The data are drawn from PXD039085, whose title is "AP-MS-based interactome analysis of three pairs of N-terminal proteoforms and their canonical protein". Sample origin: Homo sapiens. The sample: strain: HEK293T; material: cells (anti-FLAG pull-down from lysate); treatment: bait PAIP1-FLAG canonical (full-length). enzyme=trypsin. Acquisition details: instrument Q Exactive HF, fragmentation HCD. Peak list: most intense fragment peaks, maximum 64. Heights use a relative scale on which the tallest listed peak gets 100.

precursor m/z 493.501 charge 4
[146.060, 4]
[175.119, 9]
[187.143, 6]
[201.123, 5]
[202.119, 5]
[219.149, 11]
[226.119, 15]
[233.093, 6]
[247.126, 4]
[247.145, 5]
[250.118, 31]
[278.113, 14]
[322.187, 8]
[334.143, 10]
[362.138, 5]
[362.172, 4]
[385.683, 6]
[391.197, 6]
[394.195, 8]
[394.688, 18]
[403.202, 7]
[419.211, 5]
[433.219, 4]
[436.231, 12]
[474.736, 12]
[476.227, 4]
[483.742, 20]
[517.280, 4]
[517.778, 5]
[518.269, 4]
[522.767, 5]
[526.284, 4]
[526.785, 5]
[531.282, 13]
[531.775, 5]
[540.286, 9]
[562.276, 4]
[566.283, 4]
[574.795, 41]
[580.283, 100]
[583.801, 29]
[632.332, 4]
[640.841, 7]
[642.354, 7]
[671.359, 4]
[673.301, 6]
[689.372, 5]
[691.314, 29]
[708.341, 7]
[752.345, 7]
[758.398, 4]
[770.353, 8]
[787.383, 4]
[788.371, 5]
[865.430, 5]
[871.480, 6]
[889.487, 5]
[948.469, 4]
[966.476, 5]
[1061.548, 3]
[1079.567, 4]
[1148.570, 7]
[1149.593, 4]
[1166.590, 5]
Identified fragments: y1 175.119, internal-LS 201.123, internal-PQ 226.119, y4²⁺ 247.126, a2 250.118, b2 278.113, y2 322.187, b3 391.197, y7-H2O²⁺ 394.195, y7-NH3²⁺ 394.688, y7²⁺ 403.202, b7²⁺ 433.219, y3 436.231, b8-H2O²⁺ 474.736, y4-NH3 476.227, b8²⁺ 483.742, b9-H2O²⁺ 531.282, b9-NH3²⁺ 531.775, b9²⁺ 540.286, y5-H2O 562.276, b10-H2O²⁺ 574.795, y5 580.283, b10²⁺ 583.801, b11²⁺ 632.332, y6-NH3 691.314, y6 708.341, b6 752.345, y7-H2O 787.383, y7-NH3 788.371, b7 865.430, b8-H2O 948.469, b8 966.476, b9-H2O 1061.548, b9 1079.567, b10 1166.590
Call: NYLSHHLTISPQSGNFR
How sure: 0.99
Could also be: none
Modified residues: none | Theoretical neutral mass: 1969.9759 Da | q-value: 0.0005 | Neutral mass: 1969.975 Da | Order taken from the database: N1-Y2, S4-H6